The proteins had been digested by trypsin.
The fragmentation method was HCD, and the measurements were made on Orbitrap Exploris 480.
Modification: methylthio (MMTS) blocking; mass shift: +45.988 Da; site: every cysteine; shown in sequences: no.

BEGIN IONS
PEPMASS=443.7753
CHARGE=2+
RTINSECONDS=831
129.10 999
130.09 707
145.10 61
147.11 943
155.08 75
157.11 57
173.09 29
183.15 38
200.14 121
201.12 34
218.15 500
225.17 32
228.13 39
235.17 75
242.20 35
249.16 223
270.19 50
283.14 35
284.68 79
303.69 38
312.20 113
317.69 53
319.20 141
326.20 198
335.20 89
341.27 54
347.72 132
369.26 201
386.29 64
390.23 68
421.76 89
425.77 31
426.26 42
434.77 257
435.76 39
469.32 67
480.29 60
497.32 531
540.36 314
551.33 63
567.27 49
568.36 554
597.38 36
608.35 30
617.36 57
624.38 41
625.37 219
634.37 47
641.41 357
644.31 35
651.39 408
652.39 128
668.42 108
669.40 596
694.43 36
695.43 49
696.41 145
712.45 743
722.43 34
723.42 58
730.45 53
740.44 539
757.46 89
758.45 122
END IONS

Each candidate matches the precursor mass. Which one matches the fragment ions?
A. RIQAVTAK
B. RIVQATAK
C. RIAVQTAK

B = RIVQATAK. Matched b and y ions per candidate: 11 for A, 15 for B and 11 for C.

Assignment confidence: 0.99
Ion assignments: 129.10 -> y1-H2O, 130.09 -> y1-NH3, 145.10 -> internal AT-CO, 147.11 -> y1, 155.08 -> internal AT-H2O, 173.09 -> internal AT, 200.14 -> y2-H2O, 201.12 -> y2-NH3, 218.15 -> y2, 228.13 -> internal VQ, 242.20 -> a2, 249.16 -> b4++, 270.19 -> b2, 284.68 -> b5++, 319.20 -> y3, 326.20 -> b6-H2O++, 335.20 -> b6++, 341.27 -> a3, 369.26 -> b3, 390.23 -> y4, 434.77 -> precursor-H2O++, 469.32 -> a4, 480.29 -> b4-NH3, 497.32 -> b4, 540.36 -> a5, 551.33 -> b5-NH3, 568.36 -> b5, 617.36 -> y6, 641.41 -> a6, 651.39 -> b6-H2O, 669.40 -> b6, 712.45 -> a7, 722.43 -> b7-H2O, 723.42 -> b7-NH3, 730.45 -> y7, 740.44 -> b7